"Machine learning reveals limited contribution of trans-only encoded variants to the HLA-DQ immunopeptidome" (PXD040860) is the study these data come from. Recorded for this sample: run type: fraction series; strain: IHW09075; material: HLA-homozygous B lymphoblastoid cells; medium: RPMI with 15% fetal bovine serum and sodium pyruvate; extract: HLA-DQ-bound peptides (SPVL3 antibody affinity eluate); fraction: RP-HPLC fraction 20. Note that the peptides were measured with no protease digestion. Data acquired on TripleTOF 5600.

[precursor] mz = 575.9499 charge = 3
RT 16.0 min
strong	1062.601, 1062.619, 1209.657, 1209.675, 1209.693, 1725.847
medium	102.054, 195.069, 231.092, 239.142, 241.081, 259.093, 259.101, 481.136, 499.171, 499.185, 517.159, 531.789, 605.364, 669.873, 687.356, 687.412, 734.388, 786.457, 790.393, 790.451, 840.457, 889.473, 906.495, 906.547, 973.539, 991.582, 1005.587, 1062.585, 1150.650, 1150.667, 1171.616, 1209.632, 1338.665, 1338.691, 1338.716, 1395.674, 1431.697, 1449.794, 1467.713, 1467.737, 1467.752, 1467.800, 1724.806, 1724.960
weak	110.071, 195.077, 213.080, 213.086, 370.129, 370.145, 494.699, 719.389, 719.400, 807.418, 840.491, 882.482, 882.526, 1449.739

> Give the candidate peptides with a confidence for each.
{"EEEEFGVVGNRSRFA": 0.99}

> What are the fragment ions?
y(11) (1209.657), parent (1725.847), y(10) (1062.585), y(8) (906.495), b(2)-H2O (241.081), y(13)(2+) (734.388), y(13) (1467.737), y(12) (1338.691), y(10)(2+) (531.789), b(2) (259.093), y(12)(2+) (669.873), b(4)-H2O (499.171), y(7)-NH3 (790.393), y(8)-NH3 (889.473), a(2) (231.092), y(9) (1005.587), a(1) (102.054), b(3)-H2O (370.129), y(7) (807.418), y(13)-H2O (1449.739)